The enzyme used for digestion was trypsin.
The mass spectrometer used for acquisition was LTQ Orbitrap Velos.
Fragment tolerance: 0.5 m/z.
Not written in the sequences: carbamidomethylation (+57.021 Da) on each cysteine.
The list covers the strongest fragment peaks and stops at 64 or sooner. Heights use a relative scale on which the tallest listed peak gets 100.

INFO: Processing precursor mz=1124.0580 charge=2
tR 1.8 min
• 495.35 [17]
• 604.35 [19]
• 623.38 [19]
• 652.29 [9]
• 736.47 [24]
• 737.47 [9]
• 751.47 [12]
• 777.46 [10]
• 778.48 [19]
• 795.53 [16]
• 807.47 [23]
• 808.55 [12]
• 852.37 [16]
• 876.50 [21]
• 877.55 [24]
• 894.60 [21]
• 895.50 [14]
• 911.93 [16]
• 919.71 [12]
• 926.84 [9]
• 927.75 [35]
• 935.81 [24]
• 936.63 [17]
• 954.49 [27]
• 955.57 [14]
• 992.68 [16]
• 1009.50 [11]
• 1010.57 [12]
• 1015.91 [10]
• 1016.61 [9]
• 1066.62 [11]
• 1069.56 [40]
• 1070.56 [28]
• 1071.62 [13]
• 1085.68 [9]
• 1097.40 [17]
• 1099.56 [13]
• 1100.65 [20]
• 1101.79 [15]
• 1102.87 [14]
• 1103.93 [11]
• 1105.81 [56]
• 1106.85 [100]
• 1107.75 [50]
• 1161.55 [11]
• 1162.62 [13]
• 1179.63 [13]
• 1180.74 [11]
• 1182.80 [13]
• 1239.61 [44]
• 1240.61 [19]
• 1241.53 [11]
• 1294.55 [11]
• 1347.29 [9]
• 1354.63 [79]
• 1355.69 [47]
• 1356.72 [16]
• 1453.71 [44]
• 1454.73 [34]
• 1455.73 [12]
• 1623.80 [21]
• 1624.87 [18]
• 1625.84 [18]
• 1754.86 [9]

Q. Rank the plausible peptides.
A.
1. NTDFFGLVDGLNFALQYQGK: 90%

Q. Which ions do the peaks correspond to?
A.
495.35	y4
623.38	y5
736.47	y6
737.47	y6 isotope
777.46	b7-H2O
778.48	b7-NH3
795.53	b7
807.47	y7
808.55	y7 isotope
876.50	b8-H2O
877.55	b8-NH3
894.60	b8
895.50	b8 isotope
954.49	y8
955.57	y8 isotope
1009.50	b9
1016.61	y18++
1066.62	b10
1161.55	b11-H2O
1162.62	b11-NH3
1179.63	b11
1180.74	b11 isotope

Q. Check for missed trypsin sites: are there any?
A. Missed cleavages: none.